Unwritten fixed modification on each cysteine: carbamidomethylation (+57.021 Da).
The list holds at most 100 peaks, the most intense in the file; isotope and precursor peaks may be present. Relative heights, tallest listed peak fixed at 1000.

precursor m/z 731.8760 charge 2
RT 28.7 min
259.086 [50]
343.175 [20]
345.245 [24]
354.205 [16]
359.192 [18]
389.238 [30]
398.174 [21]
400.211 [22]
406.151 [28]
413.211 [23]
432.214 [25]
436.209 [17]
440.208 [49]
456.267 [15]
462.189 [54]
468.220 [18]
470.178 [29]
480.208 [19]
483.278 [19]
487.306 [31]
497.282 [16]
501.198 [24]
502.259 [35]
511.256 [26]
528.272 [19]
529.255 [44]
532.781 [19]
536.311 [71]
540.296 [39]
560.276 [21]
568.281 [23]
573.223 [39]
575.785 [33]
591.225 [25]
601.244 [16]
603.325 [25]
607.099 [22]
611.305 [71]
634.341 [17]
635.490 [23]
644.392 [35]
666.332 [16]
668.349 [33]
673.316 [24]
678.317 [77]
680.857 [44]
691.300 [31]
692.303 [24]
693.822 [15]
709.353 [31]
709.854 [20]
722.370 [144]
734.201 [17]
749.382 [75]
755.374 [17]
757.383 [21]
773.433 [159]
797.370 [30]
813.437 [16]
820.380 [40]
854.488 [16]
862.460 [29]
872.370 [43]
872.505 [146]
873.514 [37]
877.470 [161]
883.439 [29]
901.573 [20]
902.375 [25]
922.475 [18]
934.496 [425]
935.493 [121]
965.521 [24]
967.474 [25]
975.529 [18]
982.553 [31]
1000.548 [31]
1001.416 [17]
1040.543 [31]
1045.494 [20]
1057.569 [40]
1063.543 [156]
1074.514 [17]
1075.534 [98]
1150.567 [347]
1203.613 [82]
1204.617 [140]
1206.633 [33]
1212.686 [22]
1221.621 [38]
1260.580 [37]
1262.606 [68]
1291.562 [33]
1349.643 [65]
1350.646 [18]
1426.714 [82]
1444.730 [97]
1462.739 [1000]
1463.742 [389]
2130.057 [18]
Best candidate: LGAASEGGANVFELK 0.99
Modified residues: none
Mass error: -6.1 ppm
Matched intensity: 52%
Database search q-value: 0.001
Observed mass: 1461.737 Da
Cleavage: one end was not made by the enzyme
What each peak is: 1462.74 precursor | 934.50 y9 | 1463.74 precursor iso1 | 1150.57 y11 | 877.47 y8 | 1063.54 y10 | 935.49 y9 iso1 | 1203.61 y12-H2O | 536.31 y4 | 611.31 y12^2+ | 1349.64 y14 | 529.26 b6 | 1221.62 y12 | 575.79 y11^2+ | 389.24 y3 | 511.26 b6-H2O | 568.28 b7-H2O | 400.21 b5 | 1350.65 y14 iso1 | 1074.51 b12 | 666.33 y14-H2O^2+

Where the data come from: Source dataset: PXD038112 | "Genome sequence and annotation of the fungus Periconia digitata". Sampled organism(s): Periconia digitata. Sample conditions: strain: Y3 (CNCM I-4278); material: mycelium. Peptides were produced with trypsin as the protease. Mass spectrometer used: timsTOF Pro.